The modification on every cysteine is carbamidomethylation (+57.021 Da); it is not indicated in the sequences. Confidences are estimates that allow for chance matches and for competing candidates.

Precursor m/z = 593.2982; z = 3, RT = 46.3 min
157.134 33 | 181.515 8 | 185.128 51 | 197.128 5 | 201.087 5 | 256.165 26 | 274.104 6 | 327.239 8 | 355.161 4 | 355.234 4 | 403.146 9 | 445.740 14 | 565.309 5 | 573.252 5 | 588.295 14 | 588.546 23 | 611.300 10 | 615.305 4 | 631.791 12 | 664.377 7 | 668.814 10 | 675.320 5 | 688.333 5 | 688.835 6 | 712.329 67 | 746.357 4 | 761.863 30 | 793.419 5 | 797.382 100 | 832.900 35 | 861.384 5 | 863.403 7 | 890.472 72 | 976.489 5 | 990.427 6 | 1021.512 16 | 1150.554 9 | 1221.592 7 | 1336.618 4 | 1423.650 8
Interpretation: LAAVSDAEMPEVFRDK
How sure: high, 99%
Precursor mass error: +0.6 ppm; Explained intensity: 82%; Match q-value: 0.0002; Protein: Ion transport domain-containing protein (CHLRE_09g390578v5, A0A2K3DE40); Residues: 88-103; Protein's organism: Chlamydomonas reinhardtii; Precursor neutral mass: 1776.873 Da; Order taken from the database: F13-K16
Peak labels:
y4 565.309
y5 664.377
y6 793.419
y7 890.472
y7++ 445.740
y8 1021.512
y9 1150.554
y10 1221.592
y10++ 611.300
y11 1336.618
y11++ 668.814
y12 1423.650
y12++ 712.329
y13++ 761.863
y14++ 797.382
y15++ 832.900
b2 185.128
b3 256.165
b4 355.234
a2 157.134
a4 327.239
internal AE 201.087
internal SDA 274.104
internal SDAE 403.146

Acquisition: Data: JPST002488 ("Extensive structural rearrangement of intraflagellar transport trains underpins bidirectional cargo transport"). The biological material was derived from Chlamydomonas reinhardtii. The sample: strain: CC-4422 (dhc1b-3, mt+); genotype: dhc1b-3 temperature-sensitive dynein-2 heavy chain mutant; material: cilia; treatment: 34 °C for 10 hours, in situ DSSO cross-linking; medium: Tris-acetate-phosphate (TAP); extract: DSSO cross-linked peptides, size exclusion chromatography fraction; fraction: SEC C4. Proteins were proteolysed with trypsin. Note that the instrument was Orbitrap Eclipse.